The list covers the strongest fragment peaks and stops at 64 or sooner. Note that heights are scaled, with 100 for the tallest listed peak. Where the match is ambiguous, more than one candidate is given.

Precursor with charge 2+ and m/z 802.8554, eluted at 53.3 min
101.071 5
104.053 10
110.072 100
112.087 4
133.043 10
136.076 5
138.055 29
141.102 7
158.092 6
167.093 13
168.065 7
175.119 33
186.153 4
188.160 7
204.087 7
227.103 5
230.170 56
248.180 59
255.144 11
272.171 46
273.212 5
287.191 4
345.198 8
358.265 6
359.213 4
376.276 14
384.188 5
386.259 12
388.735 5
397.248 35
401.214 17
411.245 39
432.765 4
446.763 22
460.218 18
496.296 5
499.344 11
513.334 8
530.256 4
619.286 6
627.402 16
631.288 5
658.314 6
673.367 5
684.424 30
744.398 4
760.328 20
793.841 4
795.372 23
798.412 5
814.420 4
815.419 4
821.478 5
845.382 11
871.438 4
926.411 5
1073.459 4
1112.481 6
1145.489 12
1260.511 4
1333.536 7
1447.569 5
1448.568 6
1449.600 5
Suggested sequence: [TMT6plex]-DDGGGEPESMEPR (0.99)
Modified residues: a TMT 6/10/11-plex tag on the N-terminus
Chemical formula: C61[13C]4H102N17[15N]O27S
Share of listed intensity explained: 31%
Cleavages seen: 9 of 12
Protein: Serpin family D member 1 (SERPIND1, F6R4P6)
Position in protein: 98-110
Measured neutral mass: 1603.696 Da
Interpreted peaks: imm. M (104.053), imm. R-NH3 (112.087), y1-NH3 (158.092), y1 (175.119), intact tag (230.170), y2-NH3 (255.144), y2 (272.171), b1 (345.198), y3-NH3 (384.188), y3 (401.214), y5 (619.286), b5 (631.288), b6 (760.328), y7 (845.382), b9 (1073.459), y11 (1145.489), y12 (1260.511), b11 (1333.536)

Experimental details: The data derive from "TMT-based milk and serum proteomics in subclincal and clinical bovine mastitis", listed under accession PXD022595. Organism of origin: Bos taurus. Experimental condition: material: serum. Digested with trypsin. The mass spectrometer was Q Exactive.